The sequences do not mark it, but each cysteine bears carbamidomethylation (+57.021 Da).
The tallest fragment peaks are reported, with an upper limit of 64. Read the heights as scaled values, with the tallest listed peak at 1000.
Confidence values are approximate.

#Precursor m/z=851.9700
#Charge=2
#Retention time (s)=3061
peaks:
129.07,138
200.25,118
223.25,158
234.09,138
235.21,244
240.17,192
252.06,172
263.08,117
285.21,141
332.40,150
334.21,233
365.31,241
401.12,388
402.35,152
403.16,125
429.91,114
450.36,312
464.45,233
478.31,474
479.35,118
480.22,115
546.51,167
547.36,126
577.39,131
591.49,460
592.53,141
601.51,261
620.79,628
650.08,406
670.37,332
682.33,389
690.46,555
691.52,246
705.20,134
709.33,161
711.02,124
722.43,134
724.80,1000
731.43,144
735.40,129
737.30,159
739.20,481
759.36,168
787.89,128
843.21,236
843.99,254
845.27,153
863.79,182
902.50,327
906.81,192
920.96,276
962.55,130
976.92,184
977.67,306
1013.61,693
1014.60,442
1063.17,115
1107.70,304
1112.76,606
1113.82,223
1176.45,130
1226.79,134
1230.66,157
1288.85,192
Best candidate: LLNHIVPDTVHVMSK
Chance of being right: 99%
Close rivals: n/a
Mods: none
Formula: C76H127N21O21S
Theoretical neutral mass: 1701.9236 Da
Precursor error: +1.1 ppm
Intensity explained: 44%
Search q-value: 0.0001
Residues the ladder does not order: P7-D8, T9-V10, S14-K15
Explained peaks: 1013.61 (y9), 620.79 (b11²⁺), 1112.76 (y10), 690.46 (b6), 739.20 (y13²⁺), 478.31 (b4), 591.49 (b5), 1014.60 (y9 isotope), 682.33 (y12²⁺), 902.50 (b8), 601.51 (y5), 691.52 (b6 isotope), 365.31 (y3), 843.21 (precursor-H2O²⁺), 464.45 (y4), 1113.82 (y10 isotope), 592.53 (b5 isotope), 234.09 (y2), 129.07 (y1-H2O), 479.35 (b4 isotope)

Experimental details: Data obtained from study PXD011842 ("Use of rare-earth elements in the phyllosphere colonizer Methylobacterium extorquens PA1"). Sample organism: Methylorubrum extorquens PA1. Sample conditions: strain: PA1; material: bacterial cells. Digestion protease: trypsin. The peptide ions were fragmented by HCD; the mass spectrometer was Orbitrap Fusion. Low-resolution MS/MS; allow 0.5 m/z on fragment masses.